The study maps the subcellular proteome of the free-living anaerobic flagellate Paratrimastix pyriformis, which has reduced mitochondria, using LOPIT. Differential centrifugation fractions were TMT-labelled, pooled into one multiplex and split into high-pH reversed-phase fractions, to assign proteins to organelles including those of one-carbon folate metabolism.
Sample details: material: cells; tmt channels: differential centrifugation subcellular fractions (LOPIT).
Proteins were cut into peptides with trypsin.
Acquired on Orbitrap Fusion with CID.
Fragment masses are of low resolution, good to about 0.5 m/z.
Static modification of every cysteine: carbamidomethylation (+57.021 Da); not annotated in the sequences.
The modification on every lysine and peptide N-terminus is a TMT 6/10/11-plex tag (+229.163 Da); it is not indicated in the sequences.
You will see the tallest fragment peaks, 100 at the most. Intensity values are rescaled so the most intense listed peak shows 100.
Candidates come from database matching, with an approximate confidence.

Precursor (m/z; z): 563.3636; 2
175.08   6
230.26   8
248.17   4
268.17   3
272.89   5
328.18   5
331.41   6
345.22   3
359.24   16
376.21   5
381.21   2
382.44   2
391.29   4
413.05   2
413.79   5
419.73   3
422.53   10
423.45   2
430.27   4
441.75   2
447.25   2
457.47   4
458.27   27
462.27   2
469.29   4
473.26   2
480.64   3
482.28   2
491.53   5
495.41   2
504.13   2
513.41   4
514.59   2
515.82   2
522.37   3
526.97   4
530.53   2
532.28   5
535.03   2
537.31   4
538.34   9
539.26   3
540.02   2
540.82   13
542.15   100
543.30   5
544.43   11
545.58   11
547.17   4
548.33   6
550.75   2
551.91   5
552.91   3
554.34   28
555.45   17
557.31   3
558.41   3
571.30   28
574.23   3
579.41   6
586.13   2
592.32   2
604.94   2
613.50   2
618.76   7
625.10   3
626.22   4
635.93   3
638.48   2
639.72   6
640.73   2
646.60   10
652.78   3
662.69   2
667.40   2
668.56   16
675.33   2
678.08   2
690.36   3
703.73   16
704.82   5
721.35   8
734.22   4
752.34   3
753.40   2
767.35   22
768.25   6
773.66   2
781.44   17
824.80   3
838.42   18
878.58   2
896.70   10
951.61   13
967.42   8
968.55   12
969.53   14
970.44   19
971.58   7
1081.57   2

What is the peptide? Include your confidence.
EVIPIGIR, 99%

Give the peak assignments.
y1 = 175.08; y3-NH3 = 328.18; y3 = 345.22; b1 = 359.24; a2 = 430.27; b2 or y4 = 458.27; y5-NH3 = 538.34; y5-NH3 isotope = 539.26; precursor-H2O^2+ = 554.34; b3 = 571.30; y6 or b4 = 668.56; y7 = 767.35; y7 isotope = 768.25; b5 = 781.44; b6 = 838.42; b7 = 951.61

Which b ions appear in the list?
b1, b3, b5, b6 and b7.

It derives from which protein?
D-alanine--D-alanine ligase (PAPYR_2250, A0ABQ8US99), residues 52 to 59.